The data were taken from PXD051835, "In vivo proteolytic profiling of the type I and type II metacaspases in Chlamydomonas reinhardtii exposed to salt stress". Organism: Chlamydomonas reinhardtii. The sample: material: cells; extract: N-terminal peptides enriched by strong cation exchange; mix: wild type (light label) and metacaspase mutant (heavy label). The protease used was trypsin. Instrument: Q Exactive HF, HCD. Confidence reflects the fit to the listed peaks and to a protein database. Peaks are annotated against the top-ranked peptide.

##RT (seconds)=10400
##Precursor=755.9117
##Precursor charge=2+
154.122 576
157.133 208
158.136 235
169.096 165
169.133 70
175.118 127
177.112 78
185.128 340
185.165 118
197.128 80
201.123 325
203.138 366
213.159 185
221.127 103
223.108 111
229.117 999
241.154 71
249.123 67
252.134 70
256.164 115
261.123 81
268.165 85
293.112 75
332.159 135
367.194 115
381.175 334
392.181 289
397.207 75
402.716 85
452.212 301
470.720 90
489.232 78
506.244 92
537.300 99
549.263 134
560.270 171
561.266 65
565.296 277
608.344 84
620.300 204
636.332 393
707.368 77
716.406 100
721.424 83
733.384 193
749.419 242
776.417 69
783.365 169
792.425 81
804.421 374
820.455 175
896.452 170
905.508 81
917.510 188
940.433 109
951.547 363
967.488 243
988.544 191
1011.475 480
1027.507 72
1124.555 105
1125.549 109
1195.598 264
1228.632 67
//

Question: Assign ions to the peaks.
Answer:
| m/z | ion |
|---|---|
| 203.138 | y2 +AL |
| 951.547 | y10 |
| 229.117 | b2 +VE |
| 392.181 | b3 +Y |
| 489.232 | b4 +P |
| 560.270 | b5 +A |
| 940.433 | b9 |
| 1011.475 | b10 +A |
| 1124.555 | b11 +L |
| 1195.598 | b12 +A |
| 185.128 | y2-18 |
| 201.123 | a2 |
| 252.134 | PPG internal |
| 256.164 | ALA internal |
| 332.159 | YPA internal |
| 381.175 | PPGE internal |
| 452.212 | PPGEA internal |
| 549.263 | PAPPGE internal |
| 565.296 | PPGEAL internal |
| 1125.549 | b11 iso1 |

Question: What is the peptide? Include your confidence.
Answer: VEYPAPPGEALALAL, probability 99%